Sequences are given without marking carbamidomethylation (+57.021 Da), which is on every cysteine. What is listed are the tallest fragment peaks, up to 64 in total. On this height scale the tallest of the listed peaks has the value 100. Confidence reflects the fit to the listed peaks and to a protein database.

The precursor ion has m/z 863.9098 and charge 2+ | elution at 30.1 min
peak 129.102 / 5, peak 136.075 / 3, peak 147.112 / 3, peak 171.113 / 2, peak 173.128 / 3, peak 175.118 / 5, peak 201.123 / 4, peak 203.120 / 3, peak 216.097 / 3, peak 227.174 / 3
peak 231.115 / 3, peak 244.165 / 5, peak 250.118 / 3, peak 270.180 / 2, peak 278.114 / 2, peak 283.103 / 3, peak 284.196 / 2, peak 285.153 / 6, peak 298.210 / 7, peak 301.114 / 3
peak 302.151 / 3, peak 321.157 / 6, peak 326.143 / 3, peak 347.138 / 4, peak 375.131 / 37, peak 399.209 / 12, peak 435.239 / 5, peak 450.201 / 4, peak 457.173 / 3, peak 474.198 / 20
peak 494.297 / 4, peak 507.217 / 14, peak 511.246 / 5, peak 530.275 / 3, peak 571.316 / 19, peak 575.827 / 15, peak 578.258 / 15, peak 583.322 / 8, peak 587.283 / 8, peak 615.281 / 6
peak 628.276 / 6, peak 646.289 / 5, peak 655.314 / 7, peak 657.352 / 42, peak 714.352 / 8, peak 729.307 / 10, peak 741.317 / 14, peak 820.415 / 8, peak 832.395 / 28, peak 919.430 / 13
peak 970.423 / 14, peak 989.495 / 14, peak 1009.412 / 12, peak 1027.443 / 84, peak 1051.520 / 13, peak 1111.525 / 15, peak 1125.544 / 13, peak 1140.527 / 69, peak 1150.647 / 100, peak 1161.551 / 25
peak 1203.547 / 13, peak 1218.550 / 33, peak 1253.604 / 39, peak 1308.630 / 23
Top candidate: SLMSFGDKFVTDHSR (strong, 90%)
Formula: C75H115N21O24S | Calculated mass: 1725.8145 Da | Error: -5.4 ppm | Share of listed intensity explained: 10% | Cleavages seen: 7 of 14 | Neutral mass: 1725.805 Da | Residues the ladder does not order: S1-L2, M3-S4, G6-F9, T11-D12, H13-S14
Peaks accounted for: 175.118 y1 | 399.209 y3 | 615.281 y5 | 714.352 y6 | 1161.551 y10 | 1308.630 y11 | 201.123 b2 | 173.128 a2

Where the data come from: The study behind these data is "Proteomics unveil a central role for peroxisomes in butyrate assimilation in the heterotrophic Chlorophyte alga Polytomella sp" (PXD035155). The analysed material came from Polytomella sp. SAG 198.80. The sample: strain: SAG 198.80; material: cells; medium: HBP medium with butyrate (1 gC/L); time: exponential growth phase. Cleaved with trypsin. Acquired on Q Exactive HF.